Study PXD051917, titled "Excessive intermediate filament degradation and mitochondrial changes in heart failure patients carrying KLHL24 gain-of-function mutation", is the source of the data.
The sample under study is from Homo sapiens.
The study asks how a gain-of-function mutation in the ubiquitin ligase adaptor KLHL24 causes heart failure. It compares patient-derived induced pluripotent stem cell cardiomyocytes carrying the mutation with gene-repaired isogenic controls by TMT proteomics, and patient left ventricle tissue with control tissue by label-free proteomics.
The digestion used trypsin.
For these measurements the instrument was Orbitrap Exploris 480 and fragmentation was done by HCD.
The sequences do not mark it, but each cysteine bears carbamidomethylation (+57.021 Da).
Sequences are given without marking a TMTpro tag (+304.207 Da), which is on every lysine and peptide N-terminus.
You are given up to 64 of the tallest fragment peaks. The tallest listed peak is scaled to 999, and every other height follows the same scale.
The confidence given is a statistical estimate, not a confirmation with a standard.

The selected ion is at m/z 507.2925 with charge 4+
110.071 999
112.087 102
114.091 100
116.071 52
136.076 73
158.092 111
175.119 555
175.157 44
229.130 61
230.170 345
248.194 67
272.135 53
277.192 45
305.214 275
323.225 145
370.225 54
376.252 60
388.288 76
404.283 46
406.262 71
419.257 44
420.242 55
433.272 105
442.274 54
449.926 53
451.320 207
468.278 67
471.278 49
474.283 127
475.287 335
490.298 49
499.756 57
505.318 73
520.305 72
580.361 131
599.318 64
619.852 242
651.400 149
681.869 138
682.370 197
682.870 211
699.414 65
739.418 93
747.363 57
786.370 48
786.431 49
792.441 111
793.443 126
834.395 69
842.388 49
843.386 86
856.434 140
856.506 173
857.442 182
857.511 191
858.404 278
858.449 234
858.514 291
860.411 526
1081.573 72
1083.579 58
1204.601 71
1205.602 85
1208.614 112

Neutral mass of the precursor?
Evaluating 4 × (m/z − 1.00728) gives 2025.141 Da.

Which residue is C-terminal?
K = lysine.

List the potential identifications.
AGSGKNDHAEK
Chance of being right: 99%

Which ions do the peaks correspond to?
y1 = 451.320; y2 = 580.361; y3 = 651.400; b1 = 376.252; b2 = 433.272; b3 = 520.305; b5^2 = 505.318; b7^2 = 619.852; Imm-H = 110.071; whole tag = 305.214

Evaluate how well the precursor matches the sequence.
theoretical_mz=507.2929; error=-0.8 ppm.

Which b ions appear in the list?
b1, b2, b3, b5 and b7.

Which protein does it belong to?
Ran-specific GTPase-activating protein (RANBP1, P43487), residues 169 to 179.

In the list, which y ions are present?
y1, y2 and y3.